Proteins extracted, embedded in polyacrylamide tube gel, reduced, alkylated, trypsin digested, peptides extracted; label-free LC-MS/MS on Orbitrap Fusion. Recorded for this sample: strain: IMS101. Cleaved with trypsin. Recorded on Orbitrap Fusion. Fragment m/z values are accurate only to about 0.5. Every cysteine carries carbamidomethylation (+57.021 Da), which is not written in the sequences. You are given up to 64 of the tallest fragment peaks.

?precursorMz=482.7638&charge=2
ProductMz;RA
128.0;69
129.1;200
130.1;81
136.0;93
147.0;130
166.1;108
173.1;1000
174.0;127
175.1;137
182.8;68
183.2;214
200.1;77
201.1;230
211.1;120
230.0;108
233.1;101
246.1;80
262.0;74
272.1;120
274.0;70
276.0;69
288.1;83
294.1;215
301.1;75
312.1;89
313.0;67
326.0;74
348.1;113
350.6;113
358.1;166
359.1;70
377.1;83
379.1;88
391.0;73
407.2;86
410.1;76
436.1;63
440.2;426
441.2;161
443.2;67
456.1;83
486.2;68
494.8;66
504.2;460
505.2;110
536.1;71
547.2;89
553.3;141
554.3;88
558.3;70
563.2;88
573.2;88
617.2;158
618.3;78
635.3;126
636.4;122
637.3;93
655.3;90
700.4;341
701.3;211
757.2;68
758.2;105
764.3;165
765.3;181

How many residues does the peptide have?
The peptide is 8 residues long.

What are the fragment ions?
y1 +K 147.0; y2 +M(ox) 294.1; y3 +I 407.2; y4 +P 504.2; y5 +L 617.2; y6 +M(ox) 764.3; b2 +TV 201.1; b3 +M(ox) 348.1; b5 +LP 558.3; y2-H2O 276.0; y4-H2O 486.2; b4-H2O 443.2; a2 173.1; y4 isotope 505.2; y5 isotope 618.3

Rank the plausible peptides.
TVM(ox)LPIM(ox)K [secure]

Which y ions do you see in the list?
y1, y2, y3, y4, y5 and y6.